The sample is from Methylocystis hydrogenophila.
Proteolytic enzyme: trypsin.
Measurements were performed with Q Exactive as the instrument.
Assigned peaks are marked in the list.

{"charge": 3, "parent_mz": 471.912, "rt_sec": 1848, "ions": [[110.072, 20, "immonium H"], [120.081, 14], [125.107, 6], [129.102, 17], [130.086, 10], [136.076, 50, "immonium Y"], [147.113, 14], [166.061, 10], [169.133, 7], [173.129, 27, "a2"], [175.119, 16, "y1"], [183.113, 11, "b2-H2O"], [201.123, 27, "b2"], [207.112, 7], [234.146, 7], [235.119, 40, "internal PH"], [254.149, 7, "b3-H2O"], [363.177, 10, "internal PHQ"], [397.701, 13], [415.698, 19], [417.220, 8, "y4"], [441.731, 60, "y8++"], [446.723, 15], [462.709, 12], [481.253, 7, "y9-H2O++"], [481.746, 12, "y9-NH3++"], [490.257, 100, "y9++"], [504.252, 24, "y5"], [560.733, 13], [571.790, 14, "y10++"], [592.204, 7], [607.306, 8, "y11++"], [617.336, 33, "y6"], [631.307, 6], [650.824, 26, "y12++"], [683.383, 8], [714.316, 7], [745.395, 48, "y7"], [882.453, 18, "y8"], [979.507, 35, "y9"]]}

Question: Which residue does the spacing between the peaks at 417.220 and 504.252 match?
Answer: The gap amounts to 87.032; the matching residue is serine (S) at residue mass 87.032.

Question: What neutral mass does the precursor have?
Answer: Applying (m/z − 1.00728) × 3 yields 1412.714 Da.

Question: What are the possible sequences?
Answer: LSAYPHQLSGGQR
Match probability: 0.99
Runners-up: none close

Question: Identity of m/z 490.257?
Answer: The peak at m/z 490.257 belongs to y9++, i.e. the last 9 residues (PHQLSGGQR), charge 2+.

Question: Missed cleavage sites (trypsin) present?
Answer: No.